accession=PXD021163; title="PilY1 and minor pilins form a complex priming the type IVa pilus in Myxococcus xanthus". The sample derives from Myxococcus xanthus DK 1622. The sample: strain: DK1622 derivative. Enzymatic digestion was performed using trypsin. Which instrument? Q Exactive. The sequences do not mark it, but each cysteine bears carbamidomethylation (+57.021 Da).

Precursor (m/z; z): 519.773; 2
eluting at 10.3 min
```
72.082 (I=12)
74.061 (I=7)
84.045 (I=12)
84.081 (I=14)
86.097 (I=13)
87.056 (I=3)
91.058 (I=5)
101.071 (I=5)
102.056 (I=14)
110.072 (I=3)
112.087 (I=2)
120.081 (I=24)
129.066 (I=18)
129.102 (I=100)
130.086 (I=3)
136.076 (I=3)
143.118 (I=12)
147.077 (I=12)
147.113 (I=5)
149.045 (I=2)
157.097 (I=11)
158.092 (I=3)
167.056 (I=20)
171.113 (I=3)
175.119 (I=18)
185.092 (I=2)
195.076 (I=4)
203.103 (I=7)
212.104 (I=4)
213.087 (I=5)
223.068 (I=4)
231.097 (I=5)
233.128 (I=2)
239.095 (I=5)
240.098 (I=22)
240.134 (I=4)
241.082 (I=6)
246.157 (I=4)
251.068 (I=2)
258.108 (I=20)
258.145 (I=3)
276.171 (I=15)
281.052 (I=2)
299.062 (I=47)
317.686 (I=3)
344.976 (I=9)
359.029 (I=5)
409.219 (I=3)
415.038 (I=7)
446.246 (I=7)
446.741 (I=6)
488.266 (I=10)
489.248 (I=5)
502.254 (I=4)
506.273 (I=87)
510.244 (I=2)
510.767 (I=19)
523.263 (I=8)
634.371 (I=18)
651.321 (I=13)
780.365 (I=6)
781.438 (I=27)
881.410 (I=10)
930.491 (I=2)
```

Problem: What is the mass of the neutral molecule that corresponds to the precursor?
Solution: The calculation (m/z − 1.00728) × 2 returns 1037.531 Da.

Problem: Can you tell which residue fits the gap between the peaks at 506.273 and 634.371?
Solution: The match is lysine (K): gap 128.098, residue mass 128.095.

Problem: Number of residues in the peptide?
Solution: Length: 8 residues.

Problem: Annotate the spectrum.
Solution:
175.119 y1 +R
246.157 y2 +A
409.219 y3 +Y
506.273 y4 +P
634.371 y5 +K
317.686 y5(2+)
781.438 y6 +F
258.108 b2 +EQ
158.092 y1-NH3
489.248 y4-NH3
446.741 y7-NH3(2+)
240.098 b2-H2O
241.082 b2-NH3
102.056 a1
510.767 precursor-H2O(2+)
84.045 imm E-H2O
84.081 imm K-NH3
101.071 imm Q
112.087 imm R-NH3
120.081 imm F
136.076 imm Y

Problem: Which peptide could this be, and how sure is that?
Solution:
1. EQFKPYAR (prob. 0.99)